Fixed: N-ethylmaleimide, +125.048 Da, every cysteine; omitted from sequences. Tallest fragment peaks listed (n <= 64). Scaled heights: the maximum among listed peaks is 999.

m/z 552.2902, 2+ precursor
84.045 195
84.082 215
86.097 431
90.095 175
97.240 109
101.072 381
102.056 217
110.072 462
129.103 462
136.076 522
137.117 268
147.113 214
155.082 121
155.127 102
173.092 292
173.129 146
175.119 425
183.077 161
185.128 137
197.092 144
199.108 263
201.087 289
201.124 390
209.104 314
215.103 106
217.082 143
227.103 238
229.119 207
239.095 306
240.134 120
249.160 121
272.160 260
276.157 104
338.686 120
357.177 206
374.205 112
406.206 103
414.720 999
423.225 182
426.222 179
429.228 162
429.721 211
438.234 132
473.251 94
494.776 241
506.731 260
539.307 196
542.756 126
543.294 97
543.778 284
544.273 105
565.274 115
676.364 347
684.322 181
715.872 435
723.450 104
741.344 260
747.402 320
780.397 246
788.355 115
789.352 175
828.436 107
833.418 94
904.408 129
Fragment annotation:
Q-NH3 immonium: 84.05
L/I immonium: 86.10
Q immonium: 101.07
H immonium: 110.07
y1: 175.12
a2: 201.12
b2: 229.12
y5²⁺: 338.69
b3: 357.18
y6²⁺: 374.21
y3: 426.22
y7-NH3²⁺: 429.72
y7²⁺: 438.23
y8²⁺: 494.78
y4: 539.31
precursor-NH3²⁺: 543.78
b5: 565.27
y5: 676.36
y6: 747.40
Candidate peptides:
- DLQAHINHR	confident, 99%
Elemental formula: C46H74N18O14
Matched intensity: 34%
Backbone bonds with an ion: 7 of 8
From protein: E3 ubiquitin-protein ligase Hakai (Hakai, M9PBE2)
Protein positions: 255-263
Order not shown by the fragments: N7-H8

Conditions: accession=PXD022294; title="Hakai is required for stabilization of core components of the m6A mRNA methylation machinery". In terms of species, the sample is from Drosophila melanogaster. Sample conditions: strain: S2R+; material: cells; silac mix: Hakai knockdown (heavy) vs lacZ control knockdown (light), forward. Proteolysis: trypsin. Run on Q Exactive Plus, fragmented with HCD.